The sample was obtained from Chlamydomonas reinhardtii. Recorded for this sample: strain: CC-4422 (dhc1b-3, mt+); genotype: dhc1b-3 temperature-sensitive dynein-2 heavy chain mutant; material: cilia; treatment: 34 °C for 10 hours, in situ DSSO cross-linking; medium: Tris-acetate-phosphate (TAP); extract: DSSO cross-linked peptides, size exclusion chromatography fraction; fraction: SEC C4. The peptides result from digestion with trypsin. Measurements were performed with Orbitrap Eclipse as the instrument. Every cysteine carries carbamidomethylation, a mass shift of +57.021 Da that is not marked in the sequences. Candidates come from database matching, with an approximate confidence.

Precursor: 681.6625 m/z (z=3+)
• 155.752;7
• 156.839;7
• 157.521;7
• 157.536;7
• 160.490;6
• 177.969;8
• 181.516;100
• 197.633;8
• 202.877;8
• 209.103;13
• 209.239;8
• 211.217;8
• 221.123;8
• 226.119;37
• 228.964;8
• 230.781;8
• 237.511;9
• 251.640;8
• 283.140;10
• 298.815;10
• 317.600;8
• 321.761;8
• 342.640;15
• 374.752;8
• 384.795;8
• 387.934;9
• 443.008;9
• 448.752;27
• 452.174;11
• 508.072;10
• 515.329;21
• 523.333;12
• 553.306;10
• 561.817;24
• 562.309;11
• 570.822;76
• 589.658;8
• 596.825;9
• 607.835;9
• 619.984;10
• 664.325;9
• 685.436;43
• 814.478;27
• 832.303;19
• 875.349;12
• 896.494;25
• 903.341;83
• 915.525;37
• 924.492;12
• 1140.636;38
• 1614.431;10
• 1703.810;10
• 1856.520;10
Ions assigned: y4 (515.329) | y6 (685.436) | y7 (814.478) | y8 (915.525) | y10 (1140.636) | y10^2+ (570.822) | b2 (209.103) | b8 (832.303) | b9 (903.341) | b9^2+ (452.174) | y10-18^2+ (561.817) | y10-17^2+ (562.309) | a9 (875.349) | internal-PQ (226.119)
Interpretation: AHYDAGCGAPQTEGLLQVR
Confidence: probable, 90%
Mods: only the fixed ones
Calculated mass: 2041.9640 Da
Error: +0.8 ppm
Matched intensity: 49%
Bonds covered: 7 of 18
Precursor neutral mass: 2041.966 Da